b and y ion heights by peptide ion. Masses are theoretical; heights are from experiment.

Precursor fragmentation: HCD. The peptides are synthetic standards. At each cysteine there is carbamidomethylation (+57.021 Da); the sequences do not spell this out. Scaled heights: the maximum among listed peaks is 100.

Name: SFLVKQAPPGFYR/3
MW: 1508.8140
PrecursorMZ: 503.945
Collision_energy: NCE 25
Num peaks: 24
175.12 1 y1+
235.11 22 b2+
320.17 8 y5++
338.18 1 y2+
348.19 12 b3+
352.21 3 b6++
368.69 74 y6++
387.73 5 b7++
436.26 5 b8++
447.26 7 b4+
485.25 2 y3+
532.29 18 y9++
542.27 16 y4+
575.36 2 b5+
581.82 14 y10++
638.36 41 y11++
639.32 100 y5+
703.41 7 b6+
711.90 1 y12++
736.38 32 y6+
774.45 42 b7+
807.41 7 y7+
935.47 7 y8+
1063.57 1 y9+

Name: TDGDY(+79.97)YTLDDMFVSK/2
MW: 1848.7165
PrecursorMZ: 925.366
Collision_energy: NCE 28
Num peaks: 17
147.11 16 y1+
217.08 15 b2+
234.14 50 y2+
333.21 27 y3+
389.13 16 b4+
480.28 26 y4+
611.32 24 y5+
632.16 19 b5+
726.35 20 y6+
795.22 6 b6+
841.38 59 y7+
954.46 59 y8+
1055.51 100 y9+
1218.57 67 y10+
1239.41 6 b10+
1461.60 16 y11+
1633.65 5 y13+

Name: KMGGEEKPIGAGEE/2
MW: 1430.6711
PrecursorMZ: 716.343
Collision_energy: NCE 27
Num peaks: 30
148.06 18 y1+
260.14 25 b2+
277.10 8 y2+
317.16 5 b3+
334.12 14 y3+
374.19 3 b4+
405.16 9 y4+
462.18 34 y5+
485.75 4 b9++
503.23 16 b5+
514.27 5 b10++
549.78 38 b11++
575.27 5 y6+
578.29 14 b12++
586.78 1 y12++
632.27 26 b6+
642.82 100 b13++
672.32 77 y7+
760.37 53 b7+
800.41 13 y8+
857.42 3 b8+
929.46 10 y9+
970.50 35 b9+
1027.52 8 b10+
1058.50 3 y10+
1098.56 9 b11+
1115.52 4 y11+
1155.58 4 b12+
1172.54 38 y12+
1303.58 6 y13+

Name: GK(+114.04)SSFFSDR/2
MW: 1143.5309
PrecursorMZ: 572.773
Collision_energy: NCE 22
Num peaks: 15
175.12 7 y1+
290.15 3 y2+
300.17 47 b2+
377.18 12 y3+
387.20 16 b3+
474.23 4 b4+
524.25 17 y4+
544.26 24 y8++
621.30 9 b5+
671.31 14 y5+
758.35 28 y6+
768.37 7 b6+
845.38 100 y7+
855.40 2 b7+
970.43 3 b8+

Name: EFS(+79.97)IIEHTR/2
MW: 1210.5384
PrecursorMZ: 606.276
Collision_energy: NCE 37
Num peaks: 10
175.12 13 y1+
276.17 15 y2+
277.12 2 b2+
328.18 4 y5++
413.23 100 y3+
444.12 1 b3+
542.27 56 y4+
655.35 70 y5+
768.44 12 y6+
935.43 1 y7+

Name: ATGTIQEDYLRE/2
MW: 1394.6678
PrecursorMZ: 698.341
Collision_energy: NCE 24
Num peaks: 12
173.09 63 b2+
230.11 8 b3+
331.16 43 b4+
417.25 100 y3+
533.26 21 y8++
583.79 18 y9++
612.30 28 y10++
662.82 42 y11++
979.44 12 b9+
1065.52 80 y8+
1166.57 17 y9+
1223.59 62 y10+

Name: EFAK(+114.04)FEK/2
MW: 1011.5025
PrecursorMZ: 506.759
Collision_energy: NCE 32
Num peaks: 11
147.11 62 y1+
276.16 27 y2+
277.12 16 b2+
333.18 3 y4++
368.70 7 y5++
423.22 99 y3+
442.24 11 y6++
590.29 7 b4+
665.36 49 y4+
736.40 100 y5+
883.47 9 y6+

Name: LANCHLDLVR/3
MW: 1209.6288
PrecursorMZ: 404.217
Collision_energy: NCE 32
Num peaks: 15
175.12 43 y1+
185.13 14 b2+
274.19 11 y2+
376.72 52 y6++
387.27 53 y3+
456.74 46 y7++
502.30 75 y4+
513.76 33 y8++
549.28 60 y9++
596.26 5 b5+
615.38 100 y5+
752.44 75 y6+
824.37 4 b7+
912.47 19 y7+
1026.51 1 y8+

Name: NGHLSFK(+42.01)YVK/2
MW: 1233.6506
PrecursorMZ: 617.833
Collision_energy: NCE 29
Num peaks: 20
147.11 26 y1+
172.07 2 b2+
246.18 14 y2+
309.13 61 b3+
409.24 13 y3+
413.71 12 b7++
422.21 20 b4+
495.25 5 b8++
509.25 7 b5+
532.30 100 y8++
560.81 22 y9++
579.35 8 y4+
656.32 5 b6+
726.42 15 y5+
813.45 79 y6+
826.42 19 b7+
926.53 74 y7+
989.48 18 b8+
1063.59 7 y8+
1088.55 10 b9+

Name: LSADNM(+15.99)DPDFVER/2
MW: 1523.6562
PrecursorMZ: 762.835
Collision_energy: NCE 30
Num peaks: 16
175.12 10 y1+
201.12 5 b2+
304.16 7 y2+
387.19 3 b4+
403.23 7 y3+
550.30 9 y4+
569.75 4 y9++
662.78 3 y11++
665.33 2 y5+
706.29 3 y12++
762.38 100 y6+
877.41 18 y7+
1024.44 7 y8+
1138.48 5 y9+
1253.51 5 y10+
1324.55 2 y11+

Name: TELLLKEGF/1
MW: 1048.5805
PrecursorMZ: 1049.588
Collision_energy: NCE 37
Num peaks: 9
166.09 4 y1+
223.11 2 y2+
231.10 100 b2+
344.18 85 b3+
457.27 11 b4+
480.25 13 y4+
570.35 1 b5+
593.33 2 y5+
827.49 2 b7+

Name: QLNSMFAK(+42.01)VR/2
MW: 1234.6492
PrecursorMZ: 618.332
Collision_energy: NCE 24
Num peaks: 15
175.12 14 y1+
242.15 27 b2+
274.19 18 y2+
356.19 7 b3+
440.74 1 y7++
443.22 2 b4+
444.29 19 y3+
497.76 4 y8++
515.33 51 y4+
574.27 4 b5+
662.40 100 y5+
793.44 38 y6+
880.47 30 y7+
994.51 77 y8+
1107.60 5 y9+